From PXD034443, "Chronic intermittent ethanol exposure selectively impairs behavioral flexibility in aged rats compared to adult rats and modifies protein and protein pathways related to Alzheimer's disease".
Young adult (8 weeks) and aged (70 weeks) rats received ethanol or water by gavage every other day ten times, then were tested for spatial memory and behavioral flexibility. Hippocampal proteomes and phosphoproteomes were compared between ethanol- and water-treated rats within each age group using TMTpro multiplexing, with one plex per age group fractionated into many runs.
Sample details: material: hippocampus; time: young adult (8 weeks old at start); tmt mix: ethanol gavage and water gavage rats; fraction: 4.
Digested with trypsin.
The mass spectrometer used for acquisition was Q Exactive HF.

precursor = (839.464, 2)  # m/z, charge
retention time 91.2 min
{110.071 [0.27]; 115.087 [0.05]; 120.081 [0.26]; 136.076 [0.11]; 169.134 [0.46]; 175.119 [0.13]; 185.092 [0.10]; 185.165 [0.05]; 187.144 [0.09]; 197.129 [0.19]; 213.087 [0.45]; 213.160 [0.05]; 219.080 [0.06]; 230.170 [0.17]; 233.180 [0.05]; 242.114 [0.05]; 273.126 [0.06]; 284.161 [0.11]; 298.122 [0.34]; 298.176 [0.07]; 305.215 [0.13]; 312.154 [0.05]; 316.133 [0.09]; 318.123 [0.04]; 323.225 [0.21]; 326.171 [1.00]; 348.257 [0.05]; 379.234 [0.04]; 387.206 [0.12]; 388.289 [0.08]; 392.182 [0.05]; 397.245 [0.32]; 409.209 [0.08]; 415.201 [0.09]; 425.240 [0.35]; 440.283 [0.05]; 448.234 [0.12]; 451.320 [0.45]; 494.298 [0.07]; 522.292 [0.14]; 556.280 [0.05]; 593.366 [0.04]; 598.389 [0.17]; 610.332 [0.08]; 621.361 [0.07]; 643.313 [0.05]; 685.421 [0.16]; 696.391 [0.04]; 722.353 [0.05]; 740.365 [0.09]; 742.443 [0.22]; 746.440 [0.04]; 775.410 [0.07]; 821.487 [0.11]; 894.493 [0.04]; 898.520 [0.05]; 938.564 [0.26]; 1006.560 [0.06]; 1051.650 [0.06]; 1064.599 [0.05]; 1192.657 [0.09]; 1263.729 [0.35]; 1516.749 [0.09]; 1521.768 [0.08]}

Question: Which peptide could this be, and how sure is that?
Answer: {"MSPVPDLVPGSFK(+304.21)": "99%"}

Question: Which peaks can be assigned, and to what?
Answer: PDL internal at 326.17 | y1 at 451.32 | y9 at 1263.73 | VPDL internal at 425.24 | b3-H2O at 298.12 | y6 at 938.56 | imm F at 120.08 | y4 at 742.44 | y2 at 598.39 | y3 at 685.42 | PVPDL internal at 522.29 | tag ion at 305.22 | a4 at 387.21 | y5-H2O at 821.49 | SPV internal at 284.16 | b7 at 740.37 | b4 at 415.20 | b3 at 316.13 | PVPD internal at 409.21 | PVPDLV internal at 621.36 | y7 at 1051.65 | b2 at 219.08 | PGS internal at 242.11 | b7-H2O at 722.35 | VPD internal at 312.15